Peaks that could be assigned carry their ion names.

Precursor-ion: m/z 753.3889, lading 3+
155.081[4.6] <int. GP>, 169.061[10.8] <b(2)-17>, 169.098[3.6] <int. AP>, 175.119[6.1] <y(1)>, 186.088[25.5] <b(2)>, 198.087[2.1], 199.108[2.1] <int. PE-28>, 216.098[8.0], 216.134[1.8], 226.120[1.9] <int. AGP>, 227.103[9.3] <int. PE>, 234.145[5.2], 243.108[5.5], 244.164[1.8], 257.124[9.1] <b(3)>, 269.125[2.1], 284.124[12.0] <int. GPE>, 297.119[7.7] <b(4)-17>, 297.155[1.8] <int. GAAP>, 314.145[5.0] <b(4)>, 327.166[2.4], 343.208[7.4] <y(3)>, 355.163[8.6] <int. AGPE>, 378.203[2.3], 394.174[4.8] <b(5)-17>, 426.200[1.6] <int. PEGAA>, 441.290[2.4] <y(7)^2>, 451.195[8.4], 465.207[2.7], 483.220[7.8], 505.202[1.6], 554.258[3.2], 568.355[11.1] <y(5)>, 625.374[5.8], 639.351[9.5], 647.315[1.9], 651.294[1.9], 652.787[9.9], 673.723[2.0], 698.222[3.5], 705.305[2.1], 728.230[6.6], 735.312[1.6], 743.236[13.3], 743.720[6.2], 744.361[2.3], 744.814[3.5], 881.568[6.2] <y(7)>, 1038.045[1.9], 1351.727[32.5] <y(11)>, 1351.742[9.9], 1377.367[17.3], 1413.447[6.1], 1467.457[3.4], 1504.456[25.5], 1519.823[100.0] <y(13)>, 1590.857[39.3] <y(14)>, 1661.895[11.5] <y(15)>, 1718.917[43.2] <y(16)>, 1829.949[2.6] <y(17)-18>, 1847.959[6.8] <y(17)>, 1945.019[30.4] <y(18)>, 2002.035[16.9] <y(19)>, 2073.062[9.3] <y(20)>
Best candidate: GQAGPEGAAPAPEEDK[Carbamidomethyl]KPKPAR
Probability: 30%
Next best: GQAGPEGAAPAPEEDKK[Carbamidomethyl]PKPAR, probability 30%; GQAGPEGAAPAPEEDKKPK[Carbamidomethyl]PAR, probability 15%

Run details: The analysed material came from Mus musculus. Peptides were generated by digestion with trypsin. Instrument of acquisition: timsTOF. Fragments with a clear isotope pattern were recalculated as singly charged ions.